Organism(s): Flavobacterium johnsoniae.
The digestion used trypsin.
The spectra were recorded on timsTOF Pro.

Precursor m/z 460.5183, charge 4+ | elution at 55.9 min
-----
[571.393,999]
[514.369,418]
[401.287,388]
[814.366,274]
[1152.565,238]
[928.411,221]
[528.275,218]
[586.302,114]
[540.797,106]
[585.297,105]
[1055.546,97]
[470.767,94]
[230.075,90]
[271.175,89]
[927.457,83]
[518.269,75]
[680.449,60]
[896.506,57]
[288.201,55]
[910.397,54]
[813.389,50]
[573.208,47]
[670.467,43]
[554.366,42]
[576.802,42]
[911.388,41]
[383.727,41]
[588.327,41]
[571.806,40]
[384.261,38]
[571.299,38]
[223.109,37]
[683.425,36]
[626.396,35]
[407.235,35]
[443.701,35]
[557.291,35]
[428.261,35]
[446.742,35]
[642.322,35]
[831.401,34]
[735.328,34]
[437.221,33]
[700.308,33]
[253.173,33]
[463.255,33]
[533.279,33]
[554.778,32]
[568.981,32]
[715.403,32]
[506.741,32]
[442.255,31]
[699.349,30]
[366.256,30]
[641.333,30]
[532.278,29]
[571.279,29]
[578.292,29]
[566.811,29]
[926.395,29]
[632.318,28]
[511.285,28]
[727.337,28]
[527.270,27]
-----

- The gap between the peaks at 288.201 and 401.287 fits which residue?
  The gap is 113.086, which matches leucine or isoleucine (L/I), residue mass 113.084.

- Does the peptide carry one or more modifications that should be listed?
  No modifications to list.

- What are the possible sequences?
  KILDRGEAGDNVGLLLR
Confidence in the match: firm

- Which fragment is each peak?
  internal DN at 230.075; y2-NH3 at 271.175; y2 at 288.201; y3-NH3 at 384.261; y3 at 401.287; b8(2+) at 442.255; b9(2+) at 470.767; y4 at 514.369; b10(2+) at 528.275; y5-NH3 at 554.366; y5 at 571.393; b11(2+) at 585.297; b5 at 626.396; y6 at 670.467; b6 at 683.425; b10 at 1055.546; b11-NH3 at 1152.565

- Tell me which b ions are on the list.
  b5, b6, b8, b9, b10 and b11.

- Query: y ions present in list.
  y2, y3, y4, y5 and y6.